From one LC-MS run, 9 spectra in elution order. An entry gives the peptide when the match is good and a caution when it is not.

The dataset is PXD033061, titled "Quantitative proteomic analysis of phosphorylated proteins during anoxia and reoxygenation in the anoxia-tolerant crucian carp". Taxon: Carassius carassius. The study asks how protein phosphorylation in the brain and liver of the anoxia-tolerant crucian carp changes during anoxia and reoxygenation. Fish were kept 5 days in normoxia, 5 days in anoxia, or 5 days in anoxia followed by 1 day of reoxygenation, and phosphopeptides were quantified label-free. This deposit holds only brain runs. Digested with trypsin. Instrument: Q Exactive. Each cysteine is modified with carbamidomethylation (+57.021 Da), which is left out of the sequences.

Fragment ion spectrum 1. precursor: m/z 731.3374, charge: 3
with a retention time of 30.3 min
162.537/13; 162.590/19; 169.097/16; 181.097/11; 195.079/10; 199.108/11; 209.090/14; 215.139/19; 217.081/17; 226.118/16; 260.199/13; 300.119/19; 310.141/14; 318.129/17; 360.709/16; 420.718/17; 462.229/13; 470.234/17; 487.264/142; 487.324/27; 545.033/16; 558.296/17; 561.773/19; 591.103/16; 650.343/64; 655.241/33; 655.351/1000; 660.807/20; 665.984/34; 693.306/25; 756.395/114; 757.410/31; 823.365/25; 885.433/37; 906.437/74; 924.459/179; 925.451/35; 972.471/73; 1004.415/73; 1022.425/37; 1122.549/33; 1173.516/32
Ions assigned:
487.264,y4
558.296,y5 +A
655.351,y6 +P
756.395,y7 +T
885.433,y8 +E
972.471,y9 +S
1022.425,b8
470.234,y4-NH3
924.459,b8-H3PO4
1004.415,b8-H2O
1122.549,b10-H3PO4
561.773,b10-H3PO4++
215.139,a2
169.097,int. PA
181.097,int. PT-H2O
199.108,int. PT
217.081,int. SE
226.118,int. PQ
300.119,int. TSE-H2O
318.129,int. TSE
Sequences that fit:
1. ELVRQNS[+79.9663]DPTSETPAPQSR (confidence 90%)
Explained intensity: 77%; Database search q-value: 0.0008; Source protein: non-specific serine/threonine protein kinase (LOC113077355, A0A6P6N8M0)

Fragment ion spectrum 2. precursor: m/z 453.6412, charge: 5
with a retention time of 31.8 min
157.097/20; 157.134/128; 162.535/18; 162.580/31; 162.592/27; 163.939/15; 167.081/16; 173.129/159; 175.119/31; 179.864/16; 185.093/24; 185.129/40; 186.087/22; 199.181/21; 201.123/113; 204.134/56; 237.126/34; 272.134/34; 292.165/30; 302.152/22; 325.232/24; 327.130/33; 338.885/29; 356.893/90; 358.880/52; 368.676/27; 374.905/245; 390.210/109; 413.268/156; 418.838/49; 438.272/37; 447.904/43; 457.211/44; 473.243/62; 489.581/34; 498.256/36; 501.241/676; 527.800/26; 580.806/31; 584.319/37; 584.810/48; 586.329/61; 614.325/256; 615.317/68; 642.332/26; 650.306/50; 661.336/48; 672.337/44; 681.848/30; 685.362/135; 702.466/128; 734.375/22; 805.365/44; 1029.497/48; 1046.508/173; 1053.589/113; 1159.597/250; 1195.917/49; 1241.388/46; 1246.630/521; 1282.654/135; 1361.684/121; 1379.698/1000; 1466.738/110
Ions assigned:
438.272,y3 +YKK
1053.589,y8
584.319,y9++ +N
1282.654,y10 +N[+0.9840]
1379.698,y11 +P
1466.738,y12 +S
489.581,y12+++
272.134,b2 +DR
501.241,b4 +TQ
614.325,b5 +L
685.362,b6 +A
1361.684,y11-H2O
681.848,y11-NH3++
473.243,a4
586.329,a5
157.097,int. SP-CO
157.134,int. LA-CO
167.081,int. SP-H2O
173.129,int. IS-CO
185.093,int. SP
185.129,int. LA
201.123,int. IS
292.165,int. YK
327.130,int. PN[+0.9840]N
Sequences that fit:
1. DRTQLAISPN[+0.9840]NHEVHIYKK (confidence 50%)
2. DRTQLAISPNN[+0.9840]HEVHIYKK (confidence 45%)

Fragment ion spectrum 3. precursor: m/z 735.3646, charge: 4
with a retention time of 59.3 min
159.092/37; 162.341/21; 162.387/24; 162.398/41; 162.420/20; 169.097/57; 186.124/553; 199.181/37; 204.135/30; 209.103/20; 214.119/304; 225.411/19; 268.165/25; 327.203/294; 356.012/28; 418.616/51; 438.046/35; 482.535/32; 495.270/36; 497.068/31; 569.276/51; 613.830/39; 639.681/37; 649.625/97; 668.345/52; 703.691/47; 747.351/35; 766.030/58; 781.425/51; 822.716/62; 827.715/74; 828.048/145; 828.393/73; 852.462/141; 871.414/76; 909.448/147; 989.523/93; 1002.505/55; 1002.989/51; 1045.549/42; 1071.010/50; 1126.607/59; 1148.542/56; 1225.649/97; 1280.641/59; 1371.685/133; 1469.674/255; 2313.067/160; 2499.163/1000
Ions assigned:
204.135,y2 +GK
569.276,y5 +NNH
668.345,y6 +V
781.425,y7 +I
852.462,y8 +A
989.523,y9 +H
495.270,y9++
1126.607,y10 +H
1225.649,y11 +V
1002.505,y18++
1071.010,y19++ +H
2313.067,y21 +GN[+0.9840]
2499.163,y22 +W
871.414,y23+++ +I
214.119,b2 +NV
327.203,b3 +I
1148.542,y21-NH3++
186.124,a2
209.103,int. HA
159.092,Imm-W
Sequences that fit:
1. NVIIWGN[+0.9840]HSSTQYPDVHHAIVNNHGK (confidence 80%)
2. NVIIWGNHSSTQ[+0.9840]YPDVHHAIVNNHGK (confidence 5%)
Source protein: Malate dehydrogenase (LOC113046895, A0A6P6JXP0)

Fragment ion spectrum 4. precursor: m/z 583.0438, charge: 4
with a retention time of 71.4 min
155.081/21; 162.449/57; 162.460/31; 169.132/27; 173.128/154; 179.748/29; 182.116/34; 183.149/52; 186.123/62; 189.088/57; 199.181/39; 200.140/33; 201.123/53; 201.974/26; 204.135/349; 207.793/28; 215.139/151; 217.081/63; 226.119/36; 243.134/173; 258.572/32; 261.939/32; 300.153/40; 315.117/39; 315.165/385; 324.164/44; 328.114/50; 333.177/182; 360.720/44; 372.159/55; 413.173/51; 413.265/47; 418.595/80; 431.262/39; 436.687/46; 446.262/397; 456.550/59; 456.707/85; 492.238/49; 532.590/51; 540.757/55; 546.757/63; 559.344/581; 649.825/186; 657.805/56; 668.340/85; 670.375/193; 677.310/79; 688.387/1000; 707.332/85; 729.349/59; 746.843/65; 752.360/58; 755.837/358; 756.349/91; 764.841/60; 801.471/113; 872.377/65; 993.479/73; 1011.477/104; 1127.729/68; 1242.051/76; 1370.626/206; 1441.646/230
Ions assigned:
204.135,y2 +GK
333.177,y3 +E
446.262,y4 +L
559.344,y5 +L
688.387,y6 +E
801.471,y7 +L
217.081,b2 +DT
456.707,b8++
1011.477,b9 +V
1370.626,b14
1441.646,b15 +A
764.841,b16++ +S
186.123,y2-H2O
315.165,y3-H2O
670.375,y6-H2O
328.114,b3-H2O
540.757,b10-H2O++
755.837,b16-H2O++
189.088,a2
173.128,int. SL-CO
201.123,int. SL
215.139,int. LE-CO
243.134,int. LE
300.153,int. LEG
324.164,int. VSH
Sequences that fit:
1. DTEDKVSHVSTGGGASLELLEGK (confidence 99%)
Explained intensity: 71%; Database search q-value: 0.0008; Peptide ends: one end was not made by the enzyme

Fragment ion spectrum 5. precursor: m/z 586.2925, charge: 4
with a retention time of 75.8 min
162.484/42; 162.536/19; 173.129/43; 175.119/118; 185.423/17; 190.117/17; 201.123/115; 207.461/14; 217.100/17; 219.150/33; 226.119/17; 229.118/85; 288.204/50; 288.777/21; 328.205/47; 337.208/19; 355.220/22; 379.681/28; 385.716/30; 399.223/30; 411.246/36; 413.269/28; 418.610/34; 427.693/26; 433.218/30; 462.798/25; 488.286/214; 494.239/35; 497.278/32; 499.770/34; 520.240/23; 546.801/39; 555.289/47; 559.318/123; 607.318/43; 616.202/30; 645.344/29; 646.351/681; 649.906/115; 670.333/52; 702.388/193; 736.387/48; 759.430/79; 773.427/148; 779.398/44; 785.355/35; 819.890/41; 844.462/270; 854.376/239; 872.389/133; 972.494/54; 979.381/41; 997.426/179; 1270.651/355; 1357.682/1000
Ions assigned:
175.119,y1 +R
328.205,y5++
385.716,y6++ +D
499.770,y8++ +ID
607.318,y10++ +SQ
1270.651,y11 +G
1357.682,y12 +S
779.398,y14++ +SL
229.118,b2 +N[+0.9840]L
494.239,b4 +HQ
785.355,b7 +SGF
872.389,b8 +S
411.246,y3-NH3
555.289,y9-NH3++
670.333,y12-H2O++
854.376,b8-H2O
427.693,b8-H2O++
201.123,a2
Sequences that fit:
1. N[+0.9840]LHQSGFSLSGSQIDDNIPRR (confidence 95%)
Explained intensity: 46%; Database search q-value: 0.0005; Source protein: Dihydropyrimidinase-related protein 2 (LOC113109711, A0A6P6Q720)

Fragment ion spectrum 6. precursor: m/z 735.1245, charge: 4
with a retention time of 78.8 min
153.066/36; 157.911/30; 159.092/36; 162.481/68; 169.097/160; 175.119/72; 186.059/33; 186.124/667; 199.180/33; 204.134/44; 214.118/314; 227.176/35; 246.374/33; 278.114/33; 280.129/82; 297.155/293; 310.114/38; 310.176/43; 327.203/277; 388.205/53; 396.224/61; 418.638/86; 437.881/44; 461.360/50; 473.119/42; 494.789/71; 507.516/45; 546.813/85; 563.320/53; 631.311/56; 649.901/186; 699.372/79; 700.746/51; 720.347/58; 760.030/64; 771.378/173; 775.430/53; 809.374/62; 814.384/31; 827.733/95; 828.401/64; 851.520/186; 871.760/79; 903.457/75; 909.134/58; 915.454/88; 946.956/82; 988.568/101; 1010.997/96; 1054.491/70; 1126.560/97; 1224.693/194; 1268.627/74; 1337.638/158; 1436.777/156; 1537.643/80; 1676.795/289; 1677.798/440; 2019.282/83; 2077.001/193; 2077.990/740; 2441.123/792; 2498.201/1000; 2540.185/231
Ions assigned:
204.134,y2 +GK
851.520,y8
988.568,y9 +H
494.789,y9++
563.320,y10++ +H
1224.693,y11 +V
1436.777,y13 +PD
771.378,y21+++
2498.201,y22 +W
214.118,b2 +NV
327.203,b3 +I
310.176,b3-NH3
186.124,a2
310.114,int. GN[+0.9840]H
159.092,Imm-W
Sequences that fit:
1. NVIIWGN[+0.9840]HSSTQYPDVHHAIVNLHGK (confidence 60%)
2. NVIIWGNHSSTQ[+0.9840]YPDVHHAIVNLHGK (confidence 25%)
Source protein: Malate dehydrogenase (LOC113044009, A0A6P6JI65)

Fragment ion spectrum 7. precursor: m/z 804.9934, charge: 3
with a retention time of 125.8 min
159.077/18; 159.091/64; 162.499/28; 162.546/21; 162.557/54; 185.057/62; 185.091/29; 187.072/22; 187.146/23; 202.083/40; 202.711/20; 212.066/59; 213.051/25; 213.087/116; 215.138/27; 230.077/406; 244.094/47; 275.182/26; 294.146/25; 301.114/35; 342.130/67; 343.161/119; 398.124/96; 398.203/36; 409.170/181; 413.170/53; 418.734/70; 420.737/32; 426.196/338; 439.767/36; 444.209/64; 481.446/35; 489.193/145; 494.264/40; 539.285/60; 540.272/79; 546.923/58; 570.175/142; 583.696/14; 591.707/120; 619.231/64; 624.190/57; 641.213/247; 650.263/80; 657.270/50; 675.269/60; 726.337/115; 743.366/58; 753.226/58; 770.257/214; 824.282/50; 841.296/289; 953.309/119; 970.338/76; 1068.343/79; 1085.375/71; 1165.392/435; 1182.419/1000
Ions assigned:
398.124,y4
570.175,y6 +GD
641.213,y7 +A
770.257,y8 +E
841.296,y9 +A
970.338,y10 +E
1085.375,y11 +D
1182.419,y12 +P
230.077,b2 +DN
343.161,b3 +L
444.209,b4 +T
743.366,b6 +LW
624.190,y7-NH3
753.226,y8-NH3
953.309,y10-NH3
1068.343,y11-NH3
1165.392,y12-NH3
212.066,b2-H2O
213.051,b2-NH3
426.196,b4-H2O
539.285,b5-H2O
540.272,b5-NH3
726.337,b6-NH3
202.083,a2
185.091,int. PD-CO
187.146,int. LT-CO
213.087,int. PD
215.138,int. LT
244.094,int. AGD
301.114,int. DNA
342.130,int. PDE
413.170,int. APDE
159.091,Imm-W
Sequences that fit:
1. DNLTLWTSDNAPDEAEAGDGGEN with a sodium ion in place of a proton (+21.982 Da) (unlocalised) (confidence 90%)
Source protein: 14-3-3 protein zeta-like (LOC113117373, A0A6P6R7I9)

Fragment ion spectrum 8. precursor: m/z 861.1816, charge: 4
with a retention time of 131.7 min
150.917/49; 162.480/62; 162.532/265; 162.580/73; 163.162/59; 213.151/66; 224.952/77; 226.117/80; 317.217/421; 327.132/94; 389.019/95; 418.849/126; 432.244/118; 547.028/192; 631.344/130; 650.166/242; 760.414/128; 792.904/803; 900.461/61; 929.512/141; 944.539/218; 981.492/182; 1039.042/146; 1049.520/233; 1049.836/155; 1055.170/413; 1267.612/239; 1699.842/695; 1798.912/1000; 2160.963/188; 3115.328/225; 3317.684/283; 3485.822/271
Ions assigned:
317.217,y3 +GLK
432.244,y4 +N[+0.9840]
760.414,y7 +NTL
944.539,y9 +AI
792.904,y15++
1699.842,y16 +D
1798.912,y17 +V
981.492,y18++ +Y
226.117,b2-H2O
Sequences that fit:
1. DKITGQSLGYGFVNYVDPNDADKAINTLN[+0.9840]GLK (confidence 90%)
Explained intensity: 48%; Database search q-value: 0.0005

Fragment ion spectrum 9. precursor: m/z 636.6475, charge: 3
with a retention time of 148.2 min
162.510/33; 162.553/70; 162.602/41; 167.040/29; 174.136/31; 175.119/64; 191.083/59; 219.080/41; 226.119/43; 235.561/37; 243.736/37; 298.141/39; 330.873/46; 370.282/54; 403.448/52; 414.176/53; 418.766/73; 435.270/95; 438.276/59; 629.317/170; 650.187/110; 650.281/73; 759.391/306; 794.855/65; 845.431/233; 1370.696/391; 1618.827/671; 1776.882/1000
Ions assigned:
175.119,y1 +R
435.270,y3 +LF
629.317,y11++
1370.696,y12 +I
759.391,y13++ +F
1618.827,y14 +T
845.431,y15++ +A
1776.882,y16 +S
219.080,b2 +MS
191.083,a2
Sequences that fit:
1. MSATFIGNSTAIQELFR and a sodium ion in place of a proton (+21.982 Da), position not fixed by the fragments (confidence 90%)